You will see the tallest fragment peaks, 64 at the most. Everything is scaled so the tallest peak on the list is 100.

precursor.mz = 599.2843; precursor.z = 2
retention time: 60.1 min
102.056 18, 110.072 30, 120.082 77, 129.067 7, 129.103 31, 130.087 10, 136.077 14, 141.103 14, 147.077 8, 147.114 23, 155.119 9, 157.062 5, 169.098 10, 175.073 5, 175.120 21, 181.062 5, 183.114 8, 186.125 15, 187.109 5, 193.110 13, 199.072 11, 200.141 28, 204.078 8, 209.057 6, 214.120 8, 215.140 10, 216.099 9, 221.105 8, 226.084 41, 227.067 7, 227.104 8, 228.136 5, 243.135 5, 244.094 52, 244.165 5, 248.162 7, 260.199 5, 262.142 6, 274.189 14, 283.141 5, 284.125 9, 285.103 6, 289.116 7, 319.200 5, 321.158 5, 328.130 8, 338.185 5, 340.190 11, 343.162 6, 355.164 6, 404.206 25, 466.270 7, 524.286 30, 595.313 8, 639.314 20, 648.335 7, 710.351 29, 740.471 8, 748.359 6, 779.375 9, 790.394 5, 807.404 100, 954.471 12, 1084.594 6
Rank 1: ENFPADSVYR (0.99)
Cleavages seen: 7 of 9 | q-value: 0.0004 | Residues whose order the peaks leave open: E1-N2, S7-V8
Fragment ions: 807.404 y7 | 120.082 imm. F | 244.094 b2 | 226.084 b2-H2O | 524.286 y4 | 710.351 y6 | 404.206 y7++ | 175.120 y1 | 639.314 y5 | 102.056 a1 | 136.077 imm. Y | 141.103 int(PA-CO) | 954.471 y8 | 169.098 int(PA) | 284.125 int(PAD) | 216.099 a2 | 227.067 b2-NH3 | 321.158 y2-NH3 | 338.185 y2 | 187.109 int(SV)
Another precursor seems to contribute: SSNVNVEFATK (2+), giving 147.114 y1 | 175.073 b2 | 248.162 y2 | 289.116 b3 | 319.200 y3 | 466.270 y4 | 595.313 y5

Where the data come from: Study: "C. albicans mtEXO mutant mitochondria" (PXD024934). Species of origin: Candida albicans. Conditions of this sample: material: isolated mitochondria; extract: FASP trypsin digest. Proteins were subjected to digestion with trypsin. Measured on LTQ Orbitrap Elite (HCD).